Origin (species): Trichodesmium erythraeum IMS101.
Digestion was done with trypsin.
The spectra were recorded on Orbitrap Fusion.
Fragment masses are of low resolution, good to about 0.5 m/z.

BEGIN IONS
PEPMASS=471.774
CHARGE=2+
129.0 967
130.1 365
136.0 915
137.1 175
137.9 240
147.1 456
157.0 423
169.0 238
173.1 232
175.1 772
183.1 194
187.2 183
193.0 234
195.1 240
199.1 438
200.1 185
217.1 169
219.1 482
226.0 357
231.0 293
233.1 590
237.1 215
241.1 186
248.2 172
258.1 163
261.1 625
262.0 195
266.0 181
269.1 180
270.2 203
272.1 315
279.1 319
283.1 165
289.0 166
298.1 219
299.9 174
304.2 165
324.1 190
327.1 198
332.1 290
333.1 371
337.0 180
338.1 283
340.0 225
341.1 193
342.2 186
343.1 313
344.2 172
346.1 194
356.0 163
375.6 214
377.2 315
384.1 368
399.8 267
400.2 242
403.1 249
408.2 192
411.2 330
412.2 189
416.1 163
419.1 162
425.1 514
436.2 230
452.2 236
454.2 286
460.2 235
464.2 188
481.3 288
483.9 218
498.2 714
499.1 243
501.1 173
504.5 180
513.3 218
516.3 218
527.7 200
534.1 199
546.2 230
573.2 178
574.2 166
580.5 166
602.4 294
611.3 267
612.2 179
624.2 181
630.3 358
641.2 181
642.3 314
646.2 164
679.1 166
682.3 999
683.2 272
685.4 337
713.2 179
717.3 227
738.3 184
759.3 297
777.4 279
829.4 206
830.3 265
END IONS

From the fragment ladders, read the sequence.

For the precursor at m/z 471.774 in charge state 2+, the neutral mass is 941.533 Da.

y series | from C-terminus | start H2O + H+ (19.018):
y1 175.1: +156.1 = R
y? 498.2: +323.1 = a gap, perhaps C(+57.02) + Y, or H + W
y? 611.3: +113.1 = L/I
y? 682.3: +71.0 = A
y? 829.4: +147.1 = F
Step from the final y ion to the whole peptide (MH+): 113.1 = L/I

The b ladder begins at 1.007 (a proton) and is read from the N-terminus:
b2 261.1: +260.1 = a gap, perhaps E + M, or F + L/I, or L/I + M(+15.99), or P + Y
b3 332.1: +71.0 = A

That gives LFAL{323.1}R; these steps do not settle the rest. Mass does not tell L from I, so L stands for either.

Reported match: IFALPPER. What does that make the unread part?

PPE weighs 323.148, for the gap of 323.1.
The whole peptide comes to 941.533 Da, against 941.533 measured.

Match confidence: 0.99
Fragment matches: y1 175.1 | y4 498.2 | y5 611.3 | y6 682.3 | y7 829.4 | b2 261.1 | b3 332.1 | y1-H2O 157.0 | a2 233.1 | y2 or a3 304.2 | y4 M+1 499.1 | y6 M+1 683.2